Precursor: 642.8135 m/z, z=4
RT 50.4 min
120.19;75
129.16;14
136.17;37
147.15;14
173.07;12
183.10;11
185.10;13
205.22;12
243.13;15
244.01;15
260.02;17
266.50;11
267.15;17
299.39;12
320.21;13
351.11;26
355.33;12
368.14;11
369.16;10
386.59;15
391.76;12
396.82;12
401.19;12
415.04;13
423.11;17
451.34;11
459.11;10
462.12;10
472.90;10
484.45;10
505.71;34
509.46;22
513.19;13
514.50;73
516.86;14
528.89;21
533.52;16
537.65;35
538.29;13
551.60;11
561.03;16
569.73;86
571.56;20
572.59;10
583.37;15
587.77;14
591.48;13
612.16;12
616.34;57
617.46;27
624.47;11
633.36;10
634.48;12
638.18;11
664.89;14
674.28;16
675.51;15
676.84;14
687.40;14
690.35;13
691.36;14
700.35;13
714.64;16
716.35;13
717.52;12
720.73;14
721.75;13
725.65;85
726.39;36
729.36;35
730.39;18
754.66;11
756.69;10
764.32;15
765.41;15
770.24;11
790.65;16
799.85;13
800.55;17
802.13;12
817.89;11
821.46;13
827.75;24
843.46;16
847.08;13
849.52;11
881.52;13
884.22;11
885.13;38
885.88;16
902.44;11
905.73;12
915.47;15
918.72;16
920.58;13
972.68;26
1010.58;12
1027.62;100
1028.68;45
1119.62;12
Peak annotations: 147.15 is y1 +K, 583.37 is y5, 1027.62 is y9, 514.50 is y9²⁺, 725.65 is y12²⁺ +YMQ, 827.75 is y14²⁺ +GF, 885.13 is y15²⁺ +D, 616.34 is b6, 729.36 is b7 +L, 800.55 is b8 +A, 915.47 is b9 +D, 1119.62 is b11 +GF, 129.16 is y1-H2O, 120.19 is imm. F, 136.17 is imm. Y, 617.46 is b6 iso1, 1028.68 is y9 iso1
Best candidate: GTREGDLADGFYMQPTVFKGHNK - firm, 99%
Mods: none
Theoretical neutral mass: 2567.2227 Da
Precursor error: +0.9 ppm
Bonds covered: 8 of 22
Taxon: Methylorubrum extorquens
Residues the ladder does not order: G1-D6, G10-F11, Y12-Q14, P15-F18, K19-N22

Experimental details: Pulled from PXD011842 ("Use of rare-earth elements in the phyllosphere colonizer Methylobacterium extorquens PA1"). Material from Methylorubrum extorquens PA1 was analysed. Sample details: strain: PA1; material: bacterial cells. Cleavage enzyme: trypsin. Measured on Orbitrap Fusion (HCD). Fragments were measured at unit resolution, so match them within 0.5 m/z.